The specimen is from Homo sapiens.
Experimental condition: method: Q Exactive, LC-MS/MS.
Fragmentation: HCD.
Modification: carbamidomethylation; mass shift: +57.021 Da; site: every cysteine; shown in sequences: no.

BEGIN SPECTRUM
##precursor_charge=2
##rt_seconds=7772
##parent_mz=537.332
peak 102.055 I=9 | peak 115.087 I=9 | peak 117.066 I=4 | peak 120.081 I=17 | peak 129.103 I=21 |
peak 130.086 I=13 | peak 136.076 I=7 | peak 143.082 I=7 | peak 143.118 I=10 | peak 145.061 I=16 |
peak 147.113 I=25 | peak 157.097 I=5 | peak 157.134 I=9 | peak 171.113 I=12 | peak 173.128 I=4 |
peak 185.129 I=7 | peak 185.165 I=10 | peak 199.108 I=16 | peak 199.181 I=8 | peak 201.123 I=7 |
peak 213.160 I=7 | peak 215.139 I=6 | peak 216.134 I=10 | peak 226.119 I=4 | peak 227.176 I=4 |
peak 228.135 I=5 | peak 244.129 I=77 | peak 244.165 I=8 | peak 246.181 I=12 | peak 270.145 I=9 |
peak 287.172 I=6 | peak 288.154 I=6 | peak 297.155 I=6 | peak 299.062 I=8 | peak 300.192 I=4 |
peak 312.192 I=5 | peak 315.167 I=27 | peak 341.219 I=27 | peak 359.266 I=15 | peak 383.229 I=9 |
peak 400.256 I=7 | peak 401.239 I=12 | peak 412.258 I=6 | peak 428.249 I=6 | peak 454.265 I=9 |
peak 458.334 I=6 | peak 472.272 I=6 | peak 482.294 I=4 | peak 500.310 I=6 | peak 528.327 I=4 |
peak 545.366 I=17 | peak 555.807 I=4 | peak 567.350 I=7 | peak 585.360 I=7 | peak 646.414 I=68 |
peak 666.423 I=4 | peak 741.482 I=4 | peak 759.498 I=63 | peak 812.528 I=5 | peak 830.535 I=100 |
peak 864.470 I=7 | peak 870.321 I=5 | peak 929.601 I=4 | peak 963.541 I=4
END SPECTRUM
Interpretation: SGVALTSVLVK
P(correct): 0.99
PTMs: none
Molecular formula: C48H88N12O15
Explained intensity: 77%
Bond coverage: 9 of 10
Precursor neutral mass: 1072.649 Da
Matched peaks:
m/z 117.066: a2
m/z 129.103: y1-H2O
m/z 130.086: y1-NH3
m/z 143.118: int. VA-CO
m/z 145.061: b2
m/z 147.113: y1
m/z 157.097: int. GV
m/z 157.134: int. AL-CO
m/z 171.113: int. VA
m/z 185.129: int. AL
m/z 185.165: int. VL-CO
m/z 213.160: int. VL
m/z 215.139: int. LT
m/z 216.134: a3
m/z 226.119: b3-H2O
m/z 228.135: int. GVA
m/z 244.129: b3
m/z 246.181: y2
m/z 270.145: int. TSV-H2O
m/z 287.172: a4
m/z 288.154: int. TSV
m/z 297.155: b4-H2O
m/z 300.192: int. SVL
m/z 315.167: b4
m/z 341.219: int. GVAL
m/z 359.266: y3
m/z 400.256: a5
m/z 401.239: int. LTSV
m/z 428.249: b5
m/z 458.334: y4
m/z 528.327: parent-H2O 2+
m/z 545.366: y5
m/z 646.414: y6
m/z 741.482: y7-H2O
m/z 759.498: y7
m/z 812.528: y8-H2O
m/z 830.535: y8
m/z 929.601: y9